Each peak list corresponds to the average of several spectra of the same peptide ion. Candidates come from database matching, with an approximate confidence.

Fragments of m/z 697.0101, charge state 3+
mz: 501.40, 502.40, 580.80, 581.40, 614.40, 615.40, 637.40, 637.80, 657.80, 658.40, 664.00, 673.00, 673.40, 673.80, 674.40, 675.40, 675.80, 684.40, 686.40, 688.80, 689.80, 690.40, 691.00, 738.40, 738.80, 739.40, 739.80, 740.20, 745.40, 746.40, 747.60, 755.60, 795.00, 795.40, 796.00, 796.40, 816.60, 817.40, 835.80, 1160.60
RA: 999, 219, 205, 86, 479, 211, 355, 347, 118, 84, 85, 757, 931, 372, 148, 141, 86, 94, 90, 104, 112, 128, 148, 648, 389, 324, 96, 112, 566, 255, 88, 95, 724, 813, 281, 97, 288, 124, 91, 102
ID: SPEEGAETPVYLAMLPEGAK (very likely)
Formula: C92H145N21O32S | Theoretical neutral mass: 2088.0085 Da | Explained intensity: 53% | Bonds covered: 5 of 19 | Stretches of unproven order: S1-Y11, P16-K20
Ions assigned: 501.40 = y5, 614.40 = y6 +L, 745.40 = y7 +M, 816.60 = y8 +A, 1160.60 = b11, 580.80 = b11++, 637.40 = b12++ +L, 673.00 = b13++ +A, 738.40 = b14++ +M, 795.00 = b15++ +L, 664.00 = b13-H2O++, 502.40 = y5 13C, 615.40 = y6 13C, 746.40 = y7 13C, 817.40 = y8 13C

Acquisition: The sample material stems from Danio rerio. Frag. method: CID. Low-resolution MS/MS; allow 0.5 m/z on fragment masses.